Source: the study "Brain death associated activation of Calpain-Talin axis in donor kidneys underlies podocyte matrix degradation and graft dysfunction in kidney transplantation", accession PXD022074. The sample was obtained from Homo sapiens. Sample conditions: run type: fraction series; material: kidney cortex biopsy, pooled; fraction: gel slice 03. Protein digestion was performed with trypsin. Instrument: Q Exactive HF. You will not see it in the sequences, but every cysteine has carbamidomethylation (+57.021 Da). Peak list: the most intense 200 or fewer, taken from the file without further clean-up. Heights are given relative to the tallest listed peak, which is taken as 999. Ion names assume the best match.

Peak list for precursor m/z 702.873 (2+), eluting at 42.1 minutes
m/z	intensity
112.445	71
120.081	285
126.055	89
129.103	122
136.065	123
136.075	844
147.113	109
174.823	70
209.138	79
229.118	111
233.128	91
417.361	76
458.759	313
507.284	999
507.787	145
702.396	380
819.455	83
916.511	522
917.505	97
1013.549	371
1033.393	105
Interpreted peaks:
| m/z | ion |
|---|---|
| 147.11 | y1+ +K |
| 819.46 | y8+ |
| 916.51 | y9+ +P |
| 458.76 | y9++ |
| 1013.55 | y10+ +P |
| 507.28 | y10++ |
| 229.12 | b2+ +ID |
| 129.10 | y1-H2O+ |
| 136.08 | imm(Y) |
| 507.79 | y10++ iso1 |
Top hit: IDYPPSSVVQATK, 90%
Modifications: none
Formula: C63H101N15O21
Calculated mass: 1403.7296 Da
Explained intensity: 71%
Precursor neutral mass: 1403.731 Da
Residues the ladder does not order: I1-D2, S6-T12